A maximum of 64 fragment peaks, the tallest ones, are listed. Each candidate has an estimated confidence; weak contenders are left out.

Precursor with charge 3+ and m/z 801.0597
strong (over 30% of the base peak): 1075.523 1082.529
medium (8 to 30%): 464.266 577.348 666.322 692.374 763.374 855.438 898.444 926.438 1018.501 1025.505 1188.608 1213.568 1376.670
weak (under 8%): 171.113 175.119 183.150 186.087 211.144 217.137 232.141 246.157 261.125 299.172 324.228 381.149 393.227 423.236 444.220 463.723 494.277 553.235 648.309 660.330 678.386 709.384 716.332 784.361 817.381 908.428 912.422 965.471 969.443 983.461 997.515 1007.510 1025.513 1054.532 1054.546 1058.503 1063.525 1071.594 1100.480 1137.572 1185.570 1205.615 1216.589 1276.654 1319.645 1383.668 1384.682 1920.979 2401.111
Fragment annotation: y1 at 175.119 | y2 at 246.157 | y3 at 393.227 | y4 at 464.266 | y5 at 577.348 | y6 at 692.374 | y7 at 855.438 | y8 at 1018.501 | y9 at 1075.523 | y10 at 1188.608 | y11 at 1319.645 | y11++ at 660.330 | y12 at 1376.670 | y19++ at 1058.503 | b4 at 423.236 | b5 at 494.277 | b7 at 666.322 | b8 at 763.374 | b9 at 926.438 | b9++ at 463.723 | b10 at 1025.505 | b11 at 1082.529 | b12 at 1213.568 | b14 at 1383.668 | b7-H2O at 648.309 | b9-H2O at 908.428 | a9 at 898.444 | a10 at 997.515 | a11 at 1054.532 | a12 at 1185.570 | int(IG) at 171.113 | int(PY) at 261.125 | b14 isotope at 1384.682
Assignment: ITAHAGDPYVGMIGYYDIAFAR
Match probability: 99%
Competing matches: none found
Monoisotopic mass: 2400.1573 Da | Cleavages seen: 18 of 21 | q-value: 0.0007 | Protein match: Uncharacterized protein (HWQ14_02115, A0A7H8U9J0) | Location: 275-296 | Protein's organism: Enterobacter cloacae | Order taken from the database: I1-A3, G6-D7

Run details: Source species: Enterobacter cloacae. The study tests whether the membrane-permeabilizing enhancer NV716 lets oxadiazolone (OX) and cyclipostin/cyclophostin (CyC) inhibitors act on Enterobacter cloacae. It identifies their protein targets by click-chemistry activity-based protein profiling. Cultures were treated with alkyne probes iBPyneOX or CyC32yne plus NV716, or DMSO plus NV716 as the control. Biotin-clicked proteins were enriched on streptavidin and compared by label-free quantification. Sample details: strain: ATCC 23355; material: cell lysate; extract: streptavidin enrichment of click-labelled proteins. Protease used: trypsin. Measurements were performed with Q Exactive Plus as the instrument. Processing: isotope clusters collapsed and converted to charge 1; other peaks left as measured.